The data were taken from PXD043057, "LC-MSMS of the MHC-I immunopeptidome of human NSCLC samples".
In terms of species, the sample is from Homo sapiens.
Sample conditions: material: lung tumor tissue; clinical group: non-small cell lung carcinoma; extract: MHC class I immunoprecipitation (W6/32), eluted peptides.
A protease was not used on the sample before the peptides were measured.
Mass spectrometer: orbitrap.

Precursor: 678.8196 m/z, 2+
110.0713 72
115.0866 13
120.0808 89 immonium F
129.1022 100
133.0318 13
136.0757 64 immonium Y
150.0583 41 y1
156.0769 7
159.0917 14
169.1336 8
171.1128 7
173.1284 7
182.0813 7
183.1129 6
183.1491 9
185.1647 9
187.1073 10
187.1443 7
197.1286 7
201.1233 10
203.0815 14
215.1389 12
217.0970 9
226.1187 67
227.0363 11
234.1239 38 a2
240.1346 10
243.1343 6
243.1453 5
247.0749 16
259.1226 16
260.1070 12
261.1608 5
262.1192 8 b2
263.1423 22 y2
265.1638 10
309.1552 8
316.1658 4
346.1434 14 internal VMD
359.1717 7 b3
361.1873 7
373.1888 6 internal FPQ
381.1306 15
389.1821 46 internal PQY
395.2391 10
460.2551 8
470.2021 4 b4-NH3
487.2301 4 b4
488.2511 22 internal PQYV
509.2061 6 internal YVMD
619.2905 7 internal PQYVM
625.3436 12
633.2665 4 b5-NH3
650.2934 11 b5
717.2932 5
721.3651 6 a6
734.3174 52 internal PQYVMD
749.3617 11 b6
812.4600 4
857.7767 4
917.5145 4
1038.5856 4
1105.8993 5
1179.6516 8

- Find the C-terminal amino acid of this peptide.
  M = methionine.

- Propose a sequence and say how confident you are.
  NFPQYVMDVLM [high]

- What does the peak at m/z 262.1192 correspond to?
  At m/z 262.1192: b2, corresponding to the first 2 residues (NF), charge 1+.

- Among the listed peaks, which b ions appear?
  b2, b3, b4, b5 and b6.

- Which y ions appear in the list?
  y1 and y2.

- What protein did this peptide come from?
  Probable ATP-dependent RNA helicase DDX17 (DDX17, Q92841), residues 177 to 187.